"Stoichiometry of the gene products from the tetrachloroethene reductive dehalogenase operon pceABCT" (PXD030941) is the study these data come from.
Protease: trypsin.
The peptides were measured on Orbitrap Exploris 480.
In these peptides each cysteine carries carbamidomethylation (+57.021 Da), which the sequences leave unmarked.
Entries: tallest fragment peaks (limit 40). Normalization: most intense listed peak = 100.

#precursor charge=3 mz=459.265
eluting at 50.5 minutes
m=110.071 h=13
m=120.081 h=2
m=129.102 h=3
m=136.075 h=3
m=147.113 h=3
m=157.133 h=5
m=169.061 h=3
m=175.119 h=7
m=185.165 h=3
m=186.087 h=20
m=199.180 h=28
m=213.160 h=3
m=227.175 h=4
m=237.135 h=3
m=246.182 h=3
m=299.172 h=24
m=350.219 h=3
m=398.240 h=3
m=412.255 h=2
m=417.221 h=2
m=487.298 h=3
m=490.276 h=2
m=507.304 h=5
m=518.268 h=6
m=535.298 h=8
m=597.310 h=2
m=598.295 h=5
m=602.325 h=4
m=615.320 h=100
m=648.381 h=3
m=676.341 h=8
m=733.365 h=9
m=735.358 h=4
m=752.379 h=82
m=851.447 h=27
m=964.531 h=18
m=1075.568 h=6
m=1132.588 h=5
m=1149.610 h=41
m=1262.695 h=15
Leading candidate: LLGQLVHPTQNR
Assignment confidence: confident, 99%
Calculated mass: 1374.7732 Da | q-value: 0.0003 | Precursor neutral mass: 1374.773 Da | Order not fixed by the main ion series: G3-Q4, Q10-N11
Ion assignments: {"110.071": "immonium H", "175.119": "y1+", "185.165": "int(LV-CO)", "186.087": "int(GQ)", "199.180": "a2+", "213.160": "int(LV)", "227.175": "b2+", "237.135": "int(VH)", "299.172": "int(LGQ)", "350.219": "int(LVH)", "398.240": "int(GQLV)", "412.255": "b4+", "417.221": "y3+", "518.268": "y4+", "597.310": "y5-H2O+", "598.295": "y5-NH3+", "615.320": "y5+", "735.358": "y6-NH3+", "752.379": "y6+", "851.447": "y7+", "964.531": "y8+", "1075.568": "y9-NH3+", "1132.588": "y10-NH3+", "1149.610": "y10+", "1262.695": "y11+"}